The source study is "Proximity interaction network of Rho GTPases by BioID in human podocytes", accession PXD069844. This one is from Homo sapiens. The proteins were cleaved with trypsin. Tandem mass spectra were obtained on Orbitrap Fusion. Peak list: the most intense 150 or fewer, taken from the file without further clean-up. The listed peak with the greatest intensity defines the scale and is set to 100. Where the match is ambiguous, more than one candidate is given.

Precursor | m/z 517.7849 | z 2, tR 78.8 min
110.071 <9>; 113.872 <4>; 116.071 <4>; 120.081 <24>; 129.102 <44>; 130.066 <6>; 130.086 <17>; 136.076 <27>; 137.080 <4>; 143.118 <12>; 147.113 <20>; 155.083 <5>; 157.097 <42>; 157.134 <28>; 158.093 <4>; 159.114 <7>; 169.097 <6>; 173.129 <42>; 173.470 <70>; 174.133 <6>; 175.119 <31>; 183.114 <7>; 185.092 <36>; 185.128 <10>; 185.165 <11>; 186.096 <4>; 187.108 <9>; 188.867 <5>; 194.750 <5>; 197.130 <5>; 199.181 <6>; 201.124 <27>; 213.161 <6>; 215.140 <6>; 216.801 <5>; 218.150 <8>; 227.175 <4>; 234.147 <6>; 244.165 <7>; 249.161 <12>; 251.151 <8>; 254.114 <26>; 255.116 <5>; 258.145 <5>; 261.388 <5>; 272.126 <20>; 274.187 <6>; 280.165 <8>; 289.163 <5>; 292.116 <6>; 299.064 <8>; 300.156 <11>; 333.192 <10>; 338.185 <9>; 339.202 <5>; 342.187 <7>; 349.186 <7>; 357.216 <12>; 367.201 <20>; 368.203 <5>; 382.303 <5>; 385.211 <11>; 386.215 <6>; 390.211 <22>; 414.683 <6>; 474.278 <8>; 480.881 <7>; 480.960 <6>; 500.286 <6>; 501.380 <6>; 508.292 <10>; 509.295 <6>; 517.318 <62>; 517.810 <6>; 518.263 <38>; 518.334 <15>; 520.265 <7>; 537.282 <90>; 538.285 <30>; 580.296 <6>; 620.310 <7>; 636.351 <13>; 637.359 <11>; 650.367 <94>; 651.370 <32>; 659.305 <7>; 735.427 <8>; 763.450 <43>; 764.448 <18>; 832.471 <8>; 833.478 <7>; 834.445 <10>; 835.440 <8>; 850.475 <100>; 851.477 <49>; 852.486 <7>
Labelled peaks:
120.081 immonium F
157.097 a2
158.093 y1-NH3
173.129 SL-CO internal
174.133 SL-CO internal isotope
175.119 y1
183.114 SL-H2O internal
185.092 b2
186.096 b2 isotope
199.181 LI-CO internal
201.124 SL internal
227.175 LI internal
254.114 b3-H2O
255.116 b3-H2O isotope
272.126 b3
289.163 y2
357.216 a4
367.201 b4-H2O
368.203 b4-H2O isotope
385.211 b4
386.215 b4 isotope
390.211 y3
474.278 y8++
537.282 y4
538.285 y4 isotope
650.367 y5
651.370 y5 isotope
763.450 y6
764.448 y6 isotope
832.471 y7-H2O
833.478 y7-H2O isotope
850.475 y7
851.477 y7 isotope
852.486 y7 2nd isotope
Possible sequences: {"SPSLIFTNR": "99%"}
Bond coverage: 8 of 8
From protein: Low-density lipoprotein receptor-related protein 8 (LRP8, Q14114)
Position in protein: 421-429
Precursor neutral mass: 1033.555 Da
Residues whose order the peaks leave open: none